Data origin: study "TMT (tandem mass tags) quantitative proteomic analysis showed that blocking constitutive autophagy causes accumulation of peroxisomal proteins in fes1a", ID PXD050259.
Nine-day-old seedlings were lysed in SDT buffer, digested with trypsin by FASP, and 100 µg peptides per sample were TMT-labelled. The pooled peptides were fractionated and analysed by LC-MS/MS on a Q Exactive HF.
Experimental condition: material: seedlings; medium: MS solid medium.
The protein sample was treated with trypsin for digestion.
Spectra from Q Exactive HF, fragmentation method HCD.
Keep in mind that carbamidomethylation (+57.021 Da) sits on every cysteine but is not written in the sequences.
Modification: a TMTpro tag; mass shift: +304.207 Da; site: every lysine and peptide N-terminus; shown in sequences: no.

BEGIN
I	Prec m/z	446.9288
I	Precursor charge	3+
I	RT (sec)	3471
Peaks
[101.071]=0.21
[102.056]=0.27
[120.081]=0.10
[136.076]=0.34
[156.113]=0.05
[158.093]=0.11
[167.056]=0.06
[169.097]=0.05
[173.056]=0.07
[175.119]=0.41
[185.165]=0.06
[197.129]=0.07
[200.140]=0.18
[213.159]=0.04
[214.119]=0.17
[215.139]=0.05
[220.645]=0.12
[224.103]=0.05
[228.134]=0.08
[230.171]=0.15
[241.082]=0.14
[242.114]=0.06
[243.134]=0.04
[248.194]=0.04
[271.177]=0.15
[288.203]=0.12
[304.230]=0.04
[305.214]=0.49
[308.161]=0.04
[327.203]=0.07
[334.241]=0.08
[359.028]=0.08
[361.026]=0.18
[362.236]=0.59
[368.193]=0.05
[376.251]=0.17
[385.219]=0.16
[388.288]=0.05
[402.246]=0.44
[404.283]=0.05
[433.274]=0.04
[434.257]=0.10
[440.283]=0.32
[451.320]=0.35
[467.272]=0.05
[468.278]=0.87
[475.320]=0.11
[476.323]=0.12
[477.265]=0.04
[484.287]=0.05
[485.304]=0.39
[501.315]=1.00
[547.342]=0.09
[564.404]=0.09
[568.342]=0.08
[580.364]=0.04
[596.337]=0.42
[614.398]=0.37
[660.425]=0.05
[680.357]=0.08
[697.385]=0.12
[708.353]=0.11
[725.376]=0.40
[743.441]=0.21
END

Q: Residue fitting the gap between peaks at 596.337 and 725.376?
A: The distance between the peaks is 129.039, which fits the residue mass of glutamate (E), 129.043.

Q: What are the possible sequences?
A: YQEIVNIR, 99%

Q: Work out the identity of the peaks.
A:
y1+: 175.119
y2+: 288.203
y3+: 402.246
y4+: 501.315
y5+: 614.398
y6+: 743.441
b1+: 468.278
b2+: 596.337
b3+: 725.376
y1-NH3+: 158.093
y2-NH3+: 271.177
y3-NH3+: 385.219
y4-NH3+: 484.287
b3-NH3+: 708.353
a1+: 440.283
a2+: 568.342
a3+: 697.385
internal-IV-CO: 185.165
internal-NI-CO: 200.140
internal-IV: 213.159
internal-VN: 214.119
internal-EI-CO: 215.139
internal-NI: 228.134
internal-EI: 243.134
internal-IVN: 327.203
Q immonium: 101.071
E immonium: 102.056
Y immonium: 136.076
tag ion: 305.214